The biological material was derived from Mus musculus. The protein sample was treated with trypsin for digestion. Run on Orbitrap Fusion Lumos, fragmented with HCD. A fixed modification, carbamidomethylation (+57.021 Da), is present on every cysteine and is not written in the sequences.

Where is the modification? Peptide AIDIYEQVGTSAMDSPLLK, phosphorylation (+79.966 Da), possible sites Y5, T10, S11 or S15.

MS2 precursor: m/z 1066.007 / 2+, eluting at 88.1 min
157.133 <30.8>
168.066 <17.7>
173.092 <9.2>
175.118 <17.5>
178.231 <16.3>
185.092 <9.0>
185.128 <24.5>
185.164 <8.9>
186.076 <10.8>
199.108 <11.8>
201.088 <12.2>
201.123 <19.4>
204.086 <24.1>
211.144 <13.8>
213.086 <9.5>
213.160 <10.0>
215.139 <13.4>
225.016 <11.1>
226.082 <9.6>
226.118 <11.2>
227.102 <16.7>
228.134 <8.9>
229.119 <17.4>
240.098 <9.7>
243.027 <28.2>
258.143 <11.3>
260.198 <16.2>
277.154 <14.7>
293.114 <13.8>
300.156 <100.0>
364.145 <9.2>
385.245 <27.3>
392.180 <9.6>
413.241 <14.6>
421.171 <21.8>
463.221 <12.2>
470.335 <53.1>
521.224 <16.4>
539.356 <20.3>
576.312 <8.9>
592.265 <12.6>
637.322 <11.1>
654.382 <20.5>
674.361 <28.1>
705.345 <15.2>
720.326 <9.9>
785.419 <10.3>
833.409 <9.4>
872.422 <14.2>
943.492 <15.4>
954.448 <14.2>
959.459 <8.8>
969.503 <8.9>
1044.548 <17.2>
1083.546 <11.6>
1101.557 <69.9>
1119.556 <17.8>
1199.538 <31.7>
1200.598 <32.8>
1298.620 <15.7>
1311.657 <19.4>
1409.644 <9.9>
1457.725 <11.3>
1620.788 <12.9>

Site: S15. Peptide: AIDIYEQVGTSAMDS[+79.9663]PLLK. Fits S15, not S11: y5 at 637.322 and y8 at 954.448. y5 at 637.322 and y8 at 954.448 can be explained by S15 but not by T10. Fits S15, not Y5: b6 at 705.345, y11 at 1199.538 and y12 at 1298.620.

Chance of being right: 0.99
Peak identities: 157.133 a2, 185.128 b2, 201.123 internal-ID-CO, 211.144 internal-PL, 228.134 internal-QV, 229.119 internal-ID, 260.198 y2, 277.154 internal-IY, 293.114 internal-YE, 300.156 b3, 385.245 a4, 392.180 internal-DIY, 413.241 b4, 421.171 internal-YEQ, 470.335 y4, 521.224 internal-DIYE, 539.356 y5-H3PO4, 576.312 b5, 637.322 y5, 654.382 y6-H3PO4, 705.345 b6, 785.419 y7-H3PO4, 833.409 b7, 943.492 y9-H3PO4, 954.448 y8, 1044.548 y10-H3PO4, 1101.557 y11-H3PO4, 1199.538 y11, 1298.620 y12, 1409.644 y13-NH3, 1457.725 y14-H3PO4, 1620.788 y15-H3PO4